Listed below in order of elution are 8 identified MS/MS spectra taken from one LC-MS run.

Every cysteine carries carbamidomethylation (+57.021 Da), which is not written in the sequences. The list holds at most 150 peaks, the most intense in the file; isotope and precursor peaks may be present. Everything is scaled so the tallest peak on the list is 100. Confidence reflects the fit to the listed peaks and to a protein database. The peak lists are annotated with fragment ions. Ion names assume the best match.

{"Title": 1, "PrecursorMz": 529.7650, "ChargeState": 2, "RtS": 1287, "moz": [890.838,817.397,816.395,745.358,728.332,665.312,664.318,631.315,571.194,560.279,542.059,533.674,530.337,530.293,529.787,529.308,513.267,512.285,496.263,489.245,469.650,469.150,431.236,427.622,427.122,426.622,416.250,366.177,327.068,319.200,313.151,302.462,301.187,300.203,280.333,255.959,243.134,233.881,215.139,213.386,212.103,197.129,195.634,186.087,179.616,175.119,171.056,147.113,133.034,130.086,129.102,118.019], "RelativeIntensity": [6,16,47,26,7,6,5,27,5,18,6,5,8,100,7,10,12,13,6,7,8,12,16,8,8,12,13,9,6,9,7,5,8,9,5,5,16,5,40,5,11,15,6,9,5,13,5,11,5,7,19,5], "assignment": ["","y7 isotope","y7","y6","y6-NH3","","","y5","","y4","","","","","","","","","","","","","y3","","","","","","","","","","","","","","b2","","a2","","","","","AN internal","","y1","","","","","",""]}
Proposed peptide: ELANAEQQR
Match probability: 99%

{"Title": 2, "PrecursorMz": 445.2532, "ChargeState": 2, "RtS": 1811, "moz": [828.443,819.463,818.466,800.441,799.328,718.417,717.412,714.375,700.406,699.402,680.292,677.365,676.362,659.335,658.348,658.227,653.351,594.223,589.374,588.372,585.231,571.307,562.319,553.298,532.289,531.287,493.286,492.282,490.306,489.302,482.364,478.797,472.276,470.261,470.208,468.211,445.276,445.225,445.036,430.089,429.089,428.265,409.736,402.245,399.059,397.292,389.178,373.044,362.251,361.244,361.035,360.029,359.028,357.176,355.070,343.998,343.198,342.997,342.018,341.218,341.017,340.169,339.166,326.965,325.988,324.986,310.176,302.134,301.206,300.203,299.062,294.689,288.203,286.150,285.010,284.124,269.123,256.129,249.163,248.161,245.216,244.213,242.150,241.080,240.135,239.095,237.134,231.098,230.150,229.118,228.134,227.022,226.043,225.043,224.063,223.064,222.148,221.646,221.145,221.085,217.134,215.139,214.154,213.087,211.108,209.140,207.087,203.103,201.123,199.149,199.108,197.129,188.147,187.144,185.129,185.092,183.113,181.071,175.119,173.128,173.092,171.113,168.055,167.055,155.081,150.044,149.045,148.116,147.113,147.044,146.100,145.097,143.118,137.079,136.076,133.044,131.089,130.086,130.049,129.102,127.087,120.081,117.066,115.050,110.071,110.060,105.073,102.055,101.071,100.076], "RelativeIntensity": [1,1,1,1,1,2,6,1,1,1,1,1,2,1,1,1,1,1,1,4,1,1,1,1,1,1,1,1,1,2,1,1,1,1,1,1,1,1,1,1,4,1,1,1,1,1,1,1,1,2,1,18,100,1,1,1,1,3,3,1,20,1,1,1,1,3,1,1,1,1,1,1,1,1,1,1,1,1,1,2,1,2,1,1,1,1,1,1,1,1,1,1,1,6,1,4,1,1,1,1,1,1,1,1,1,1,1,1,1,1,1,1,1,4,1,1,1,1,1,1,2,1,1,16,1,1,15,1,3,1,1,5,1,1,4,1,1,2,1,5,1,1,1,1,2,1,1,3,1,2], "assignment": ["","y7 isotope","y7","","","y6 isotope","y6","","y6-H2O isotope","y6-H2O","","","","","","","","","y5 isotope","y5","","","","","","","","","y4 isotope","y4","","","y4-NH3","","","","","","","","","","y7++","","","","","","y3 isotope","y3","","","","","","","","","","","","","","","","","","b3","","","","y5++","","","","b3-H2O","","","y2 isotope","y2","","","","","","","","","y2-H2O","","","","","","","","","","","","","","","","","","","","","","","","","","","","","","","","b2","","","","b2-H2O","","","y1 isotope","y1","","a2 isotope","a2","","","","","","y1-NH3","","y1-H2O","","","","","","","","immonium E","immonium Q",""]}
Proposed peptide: ATEVQLTK
Match probability: 90%

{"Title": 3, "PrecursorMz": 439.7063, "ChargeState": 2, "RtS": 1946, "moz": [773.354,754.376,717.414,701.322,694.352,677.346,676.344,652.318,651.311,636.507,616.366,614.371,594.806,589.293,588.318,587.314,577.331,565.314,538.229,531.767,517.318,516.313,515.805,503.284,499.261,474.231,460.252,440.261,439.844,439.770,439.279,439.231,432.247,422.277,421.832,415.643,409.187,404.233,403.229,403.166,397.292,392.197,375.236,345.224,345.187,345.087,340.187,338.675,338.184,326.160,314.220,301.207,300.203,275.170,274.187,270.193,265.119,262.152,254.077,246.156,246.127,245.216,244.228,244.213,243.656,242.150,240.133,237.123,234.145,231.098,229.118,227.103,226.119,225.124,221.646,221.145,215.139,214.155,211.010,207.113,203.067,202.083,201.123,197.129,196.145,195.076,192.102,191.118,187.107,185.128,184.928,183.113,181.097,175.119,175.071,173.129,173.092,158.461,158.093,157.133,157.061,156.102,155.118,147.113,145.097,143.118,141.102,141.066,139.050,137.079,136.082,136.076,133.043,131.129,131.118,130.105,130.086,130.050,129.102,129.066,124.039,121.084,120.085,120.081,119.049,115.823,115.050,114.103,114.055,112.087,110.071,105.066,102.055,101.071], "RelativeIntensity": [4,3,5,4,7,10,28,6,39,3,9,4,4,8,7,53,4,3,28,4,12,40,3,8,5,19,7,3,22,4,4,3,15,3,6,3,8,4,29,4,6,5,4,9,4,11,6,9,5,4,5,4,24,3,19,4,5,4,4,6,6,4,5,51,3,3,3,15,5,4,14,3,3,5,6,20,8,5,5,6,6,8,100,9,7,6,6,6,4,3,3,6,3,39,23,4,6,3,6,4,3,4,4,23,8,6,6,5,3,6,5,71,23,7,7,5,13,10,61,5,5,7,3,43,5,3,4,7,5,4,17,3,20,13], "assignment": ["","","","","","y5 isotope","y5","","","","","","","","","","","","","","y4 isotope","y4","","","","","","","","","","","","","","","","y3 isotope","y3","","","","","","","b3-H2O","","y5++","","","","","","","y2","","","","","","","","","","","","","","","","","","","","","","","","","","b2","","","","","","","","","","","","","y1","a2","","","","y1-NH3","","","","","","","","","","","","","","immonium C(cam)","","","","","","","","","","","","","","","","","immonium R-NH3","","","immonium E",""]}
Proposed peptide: DSCLEVR
Match probability: 98%

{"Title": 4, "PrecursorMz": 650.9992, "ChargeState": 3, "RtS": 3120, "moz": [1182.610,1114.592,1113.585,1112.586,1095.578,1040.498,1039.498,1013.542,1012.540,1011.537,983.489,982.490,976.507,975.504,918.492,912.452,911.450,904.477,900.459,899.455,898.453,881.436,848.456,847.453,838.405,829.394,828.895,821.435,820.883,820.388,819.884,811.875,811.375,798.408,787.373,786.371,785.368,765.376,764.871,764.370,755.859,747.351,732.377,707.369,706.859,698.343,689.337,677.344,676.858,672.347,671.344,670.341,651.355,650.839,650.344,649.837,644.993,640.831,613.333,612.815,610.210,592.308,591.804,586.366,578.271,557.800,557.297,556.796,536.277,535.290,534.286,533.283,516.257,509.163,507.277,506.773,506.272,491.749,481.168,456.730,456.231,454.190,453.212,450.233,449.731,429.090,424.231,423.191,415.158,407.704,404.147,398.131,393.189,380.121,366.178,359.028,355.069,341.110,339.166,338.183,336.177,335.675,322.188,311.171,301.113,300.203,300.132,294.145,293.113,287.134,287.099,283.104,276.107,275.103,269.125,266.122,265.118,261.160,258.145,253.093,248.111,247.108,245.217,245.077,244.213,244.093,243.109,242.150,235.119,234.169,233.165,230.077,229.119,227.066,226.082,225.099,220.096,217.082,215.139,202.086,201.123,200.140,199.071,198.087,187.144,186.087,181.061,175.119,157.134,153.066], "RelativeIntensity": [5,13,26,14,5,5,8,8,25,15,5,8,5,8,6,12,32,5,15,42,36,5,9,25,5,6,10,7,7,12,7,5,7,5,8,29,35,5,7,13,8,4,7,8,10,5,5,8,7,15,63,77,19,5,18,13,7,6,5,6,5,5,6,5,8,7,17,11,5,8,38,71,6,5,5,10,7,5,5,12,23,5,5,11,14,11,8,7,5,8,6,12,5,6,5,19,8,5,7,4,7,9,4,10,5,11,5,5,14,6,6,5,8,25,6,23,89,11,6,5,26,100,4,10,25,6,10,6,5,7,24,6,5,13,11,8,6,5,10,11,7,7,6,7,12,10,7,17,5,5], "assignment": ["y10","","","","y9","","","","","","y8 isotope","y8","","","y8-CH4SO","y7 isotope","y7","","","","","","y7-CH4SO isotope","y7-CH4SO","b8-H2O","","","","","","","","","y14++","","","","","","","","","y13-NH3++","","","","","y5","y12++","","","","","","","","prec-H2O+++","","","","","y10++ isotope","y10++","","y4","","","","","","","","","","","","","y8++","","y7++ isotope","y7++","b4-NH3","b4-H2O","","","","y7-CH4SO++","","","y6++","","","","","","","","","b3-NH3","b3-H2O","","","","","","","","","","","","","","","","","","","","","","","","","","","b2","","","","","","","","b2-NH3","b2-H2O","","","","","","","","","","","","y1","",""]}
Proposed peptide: QNIDQGLSLAPHVQM[Oxidation]QR
Match probability: 90%
Another precursor seems to contribute: EYEDNGQTIIDHPNFR/3 at m/z 649.97, with 293.113 [b2]; 322.188 [y2]; 533.283 [y4]; 670.341 [y5]; 785.368 [y6]; 898.453 [y7]; 1011.537 [y8]; 1112.586 [y9]

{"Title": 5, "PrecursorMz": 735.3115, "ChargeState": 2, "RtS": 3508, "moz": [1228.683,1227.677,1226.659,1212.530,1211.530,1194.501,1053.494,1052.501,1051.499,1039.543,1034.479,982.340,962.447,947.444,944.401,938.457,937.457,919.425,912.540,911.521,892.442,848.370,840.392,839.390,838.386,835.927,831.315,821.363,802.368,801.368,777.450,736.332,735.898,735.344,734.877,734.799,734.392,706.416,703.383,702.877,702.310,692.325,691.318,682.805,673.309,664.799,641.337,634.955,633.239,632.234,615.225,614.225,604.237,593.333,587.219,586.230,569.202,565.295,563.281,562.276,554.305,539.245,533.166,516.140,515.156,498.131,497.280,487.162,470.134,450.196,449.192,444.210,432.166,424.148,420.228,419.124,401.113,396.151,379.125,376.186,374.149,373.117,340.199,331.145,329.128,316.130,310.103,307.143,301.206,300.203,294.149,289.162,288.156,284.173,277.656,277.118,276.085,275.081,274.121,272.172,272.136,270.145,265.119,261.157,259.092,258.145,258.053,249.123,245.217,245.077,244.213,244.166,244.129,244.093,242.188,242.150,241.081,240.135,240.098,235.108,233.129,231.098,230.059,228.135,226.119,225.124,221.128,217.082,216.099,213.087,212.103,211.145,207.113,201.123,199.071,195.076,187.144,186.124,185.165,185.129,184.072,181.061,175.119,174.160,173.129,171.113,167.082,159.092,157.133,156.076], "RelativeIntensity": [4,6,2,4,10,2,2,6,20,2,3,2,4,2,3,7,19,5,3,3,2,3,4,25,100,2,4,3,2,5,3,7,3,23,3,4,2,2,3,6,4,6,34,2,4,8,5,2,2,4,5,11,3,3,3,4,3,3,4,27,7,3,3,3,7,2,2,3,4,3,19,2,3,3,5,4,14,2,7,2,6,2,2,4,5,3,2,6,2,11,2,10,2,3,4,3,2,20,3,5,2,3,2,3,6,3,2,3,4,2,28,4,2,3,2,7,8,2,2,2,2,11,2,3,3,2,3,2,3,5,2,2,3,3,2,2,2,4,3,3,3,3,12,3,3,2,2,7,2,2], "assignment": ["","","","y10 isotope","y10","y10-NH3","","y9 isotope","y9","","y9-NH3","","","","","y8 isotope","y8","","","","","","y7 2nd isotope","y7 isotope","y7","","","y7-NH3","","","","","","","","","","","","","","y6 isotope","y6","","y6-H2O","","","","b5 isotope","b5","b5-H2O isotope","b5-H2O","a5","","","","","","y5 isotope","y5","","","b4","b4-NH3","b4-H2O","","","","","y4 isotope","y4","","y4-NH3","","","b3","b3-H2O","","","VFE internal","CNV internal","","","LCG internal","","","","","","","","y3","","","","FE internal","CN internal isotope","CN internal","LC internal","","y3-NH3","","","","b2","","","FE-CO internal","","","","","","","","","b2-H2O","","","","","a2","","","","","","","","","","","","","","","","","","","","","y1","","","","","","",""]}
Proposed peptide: EECNVFELCGGR
Match probability: 99%

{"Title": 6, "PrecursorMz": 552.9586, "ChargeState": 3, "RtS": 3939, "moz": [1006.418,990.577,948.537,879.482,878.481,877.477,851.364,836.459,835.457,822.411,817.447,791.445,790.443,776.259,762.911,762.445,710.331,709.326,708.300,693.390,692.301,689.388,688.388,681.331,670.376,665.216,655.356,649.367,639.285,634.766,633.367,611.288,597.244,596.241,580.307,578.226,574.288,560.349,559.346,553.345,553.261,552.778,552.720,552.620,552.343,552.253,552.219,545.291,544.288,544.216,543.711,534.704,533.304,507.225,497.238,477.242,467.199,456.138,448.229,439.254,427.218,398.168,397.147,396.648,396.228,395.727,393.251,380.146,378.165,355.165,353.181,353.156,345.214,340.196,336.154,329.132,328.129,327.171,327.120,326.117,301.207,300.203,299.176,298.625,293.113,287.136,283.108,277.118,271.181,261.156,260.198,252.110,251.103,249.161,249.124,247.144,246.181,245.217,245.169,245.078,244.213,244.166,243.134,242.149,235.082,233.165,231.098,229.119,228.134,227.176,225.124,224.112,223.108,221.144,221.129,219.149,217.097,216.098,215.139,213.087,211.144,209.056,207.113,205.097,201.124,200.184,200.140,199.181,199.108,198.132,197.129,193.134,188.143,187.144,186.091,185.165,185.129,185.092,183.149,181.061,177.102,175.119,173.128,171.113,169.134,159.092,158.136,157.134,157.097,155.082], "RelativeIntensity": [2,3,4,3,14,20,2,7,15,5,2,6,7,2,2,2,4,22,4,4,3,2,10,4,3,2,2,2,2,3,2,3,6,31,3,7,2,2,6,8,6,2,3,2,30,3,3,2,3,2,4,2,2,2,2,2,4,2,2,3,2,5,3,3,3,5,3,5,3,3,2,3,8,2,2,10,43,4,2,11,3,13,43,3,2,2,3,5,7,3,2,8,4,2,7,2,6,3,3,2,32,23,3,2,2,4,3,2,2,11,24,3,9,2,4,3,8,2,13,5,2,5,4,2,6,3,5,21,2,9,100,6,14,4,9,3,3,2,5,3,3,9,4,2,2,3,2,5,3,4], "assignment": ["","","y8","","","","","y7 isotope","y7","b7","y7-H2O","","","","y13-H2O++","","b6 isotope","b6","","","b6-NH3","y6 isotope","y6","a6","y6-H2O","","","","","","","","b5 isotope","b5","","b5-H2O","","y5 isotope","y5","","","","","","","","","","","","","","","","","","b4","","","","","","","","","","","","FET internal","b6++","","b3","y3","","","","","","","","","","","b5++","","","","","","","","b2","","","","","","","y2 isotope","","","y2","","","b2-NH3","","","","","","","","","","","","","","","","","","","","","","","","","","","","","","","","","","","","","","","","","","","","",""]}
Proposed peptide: NHTNELIFETLTPK
Match probability: 99%

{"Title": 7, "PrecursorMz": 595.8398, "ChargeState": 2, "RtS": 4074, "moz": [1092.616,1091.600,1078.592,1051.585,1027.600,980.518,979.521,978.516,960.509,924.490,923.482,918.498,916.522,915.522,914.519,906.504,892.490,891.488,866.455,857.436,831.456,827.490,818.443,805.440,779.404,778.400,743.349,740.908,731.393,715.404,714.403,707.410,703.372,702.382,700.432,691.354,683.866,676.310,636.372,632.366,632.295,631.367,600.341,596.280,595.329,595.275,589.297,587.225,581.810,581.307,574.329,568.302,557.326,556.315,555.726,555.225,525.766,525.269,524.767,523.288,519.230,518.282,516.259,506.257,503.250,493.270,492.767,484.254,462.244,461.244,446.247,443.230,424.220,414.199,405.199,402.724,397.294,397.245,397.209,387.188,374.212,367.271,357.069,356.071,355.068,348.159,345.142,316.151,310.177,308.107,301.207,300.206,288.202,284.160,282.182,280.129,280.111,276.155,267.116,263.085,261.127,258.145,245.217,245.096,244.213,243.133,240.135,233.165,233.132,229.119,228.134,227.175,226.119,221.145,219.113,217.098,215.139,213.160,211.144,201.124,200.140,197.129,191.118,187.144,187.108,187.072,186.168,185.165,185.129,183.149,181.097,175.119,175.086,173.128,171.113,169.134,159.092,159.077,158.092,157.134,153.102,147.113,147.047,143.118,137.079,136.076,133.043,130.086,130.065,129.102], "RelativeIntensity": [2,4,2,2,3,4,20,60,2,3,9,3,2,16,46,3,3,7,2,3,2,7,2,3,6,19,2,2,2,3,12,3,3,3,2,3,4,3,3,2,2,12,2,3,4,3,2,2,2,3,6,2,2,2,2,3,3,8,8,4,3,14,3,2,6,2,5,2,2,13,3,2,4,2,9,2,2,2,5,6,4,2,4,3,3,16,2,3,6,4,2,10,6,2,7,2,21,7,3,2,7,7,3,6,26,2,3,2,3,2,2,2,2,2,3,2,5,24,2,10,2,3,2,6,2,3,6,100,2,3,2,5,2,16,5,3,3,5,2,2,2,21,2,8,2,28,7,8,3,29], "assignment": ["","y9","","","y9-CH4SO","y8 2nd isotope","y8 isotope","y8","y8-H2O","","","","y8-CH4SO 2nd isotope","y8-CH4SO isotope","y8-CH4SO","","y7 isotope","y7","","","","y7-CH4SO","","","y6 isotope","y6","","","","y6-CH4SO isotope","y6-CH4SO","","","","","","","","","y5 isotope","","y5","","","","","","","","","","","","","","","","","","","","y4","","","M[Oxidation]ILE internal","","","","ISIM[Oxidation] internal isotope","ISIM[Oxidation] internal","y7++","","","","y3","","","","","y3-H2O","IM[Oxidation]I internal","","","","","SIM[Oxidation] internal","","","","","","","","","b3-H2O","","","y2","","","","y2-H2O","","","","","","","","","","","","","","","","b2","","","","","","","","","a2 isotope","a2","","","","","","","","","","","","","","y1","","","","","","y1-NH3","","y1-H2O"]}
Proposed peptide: VISIM[Oxidation]ILEEK
Match probability: 99%

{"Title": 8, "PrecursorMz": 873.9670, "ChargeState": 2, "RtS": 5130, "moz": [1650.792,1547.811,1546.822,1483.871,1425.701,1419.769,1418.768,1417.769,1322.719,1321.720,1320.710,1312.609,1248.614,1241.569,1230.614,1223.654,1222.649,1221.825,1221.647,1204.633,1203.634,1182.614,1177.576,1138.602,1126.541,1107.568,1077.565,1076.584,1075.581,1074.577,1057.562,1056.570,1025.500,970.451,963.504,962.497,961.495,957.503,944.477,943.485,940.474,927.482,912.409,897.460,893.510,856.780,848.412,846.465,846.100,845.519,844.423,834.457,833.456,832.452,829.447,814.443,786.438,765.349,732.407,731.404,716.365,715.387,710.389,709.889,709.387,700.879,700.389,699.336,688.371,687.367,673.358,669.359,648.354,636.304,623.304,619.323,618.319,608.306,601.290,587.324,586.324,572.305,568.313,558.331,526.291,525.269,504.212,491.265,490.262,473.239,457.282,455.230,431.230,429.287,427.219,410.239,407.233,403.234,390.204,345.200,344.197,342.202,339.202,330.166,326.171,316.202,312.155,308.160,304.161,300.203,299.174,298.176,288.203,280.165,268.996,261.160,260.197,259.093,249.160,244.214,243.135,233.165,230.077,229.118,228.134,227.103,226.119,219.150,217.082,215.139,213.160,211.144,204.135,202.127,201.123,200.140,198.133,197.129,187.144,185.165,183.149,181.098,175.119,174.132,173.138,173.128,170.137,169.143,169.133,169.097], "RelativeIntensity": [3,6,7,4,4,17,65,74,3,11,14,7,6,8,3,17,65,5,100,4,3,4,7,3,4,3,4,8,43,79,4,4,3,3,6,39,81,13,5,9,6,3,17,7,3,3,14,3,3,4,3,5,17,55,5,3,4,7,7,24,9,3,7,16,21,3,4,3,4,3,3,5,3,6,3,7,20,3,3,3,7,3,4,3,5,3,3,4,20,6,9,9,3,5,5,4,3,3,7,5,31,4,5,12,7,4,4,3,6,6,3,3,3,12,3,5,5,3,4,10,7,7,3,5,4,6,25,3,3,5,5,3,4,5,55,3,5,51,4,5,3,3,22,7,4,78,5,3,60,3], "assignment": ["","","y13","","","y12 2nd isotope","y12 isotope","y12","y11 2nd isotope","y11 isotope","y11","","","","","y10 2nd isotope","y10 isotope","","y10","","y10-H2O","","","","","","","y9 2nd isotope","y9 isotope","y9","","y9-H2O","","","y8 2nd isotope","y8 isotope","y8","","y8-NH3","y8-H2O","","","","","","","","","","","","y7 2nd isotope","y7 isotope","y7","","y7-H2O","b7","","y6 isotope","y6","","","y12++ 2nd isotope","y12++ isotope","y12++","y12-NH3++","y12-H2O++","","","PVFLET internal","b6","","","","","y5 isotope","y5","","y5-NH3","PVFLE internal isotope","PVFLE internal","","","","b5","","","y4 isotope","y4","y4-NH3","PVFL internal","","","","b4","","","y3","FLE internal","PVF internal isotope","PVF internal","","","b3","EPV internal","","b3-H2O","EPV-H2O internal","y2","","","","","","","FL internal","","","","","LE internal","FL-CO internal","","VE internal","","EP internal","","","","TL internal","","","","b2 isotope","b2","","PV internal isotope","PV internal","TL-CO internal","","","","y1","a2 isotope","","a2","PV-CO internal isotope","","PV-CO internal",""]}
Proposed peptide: SLEPVFLETLQSVER
Match probability: 99%

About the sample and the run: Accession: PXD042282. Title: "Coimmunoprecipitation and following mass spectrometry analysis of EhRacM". Sample organism: Entamoeba histolytica HM-1:IMSS. Digestion protease: trypsin. Mass spectrometer used: Orbitrap Fusion Lumos.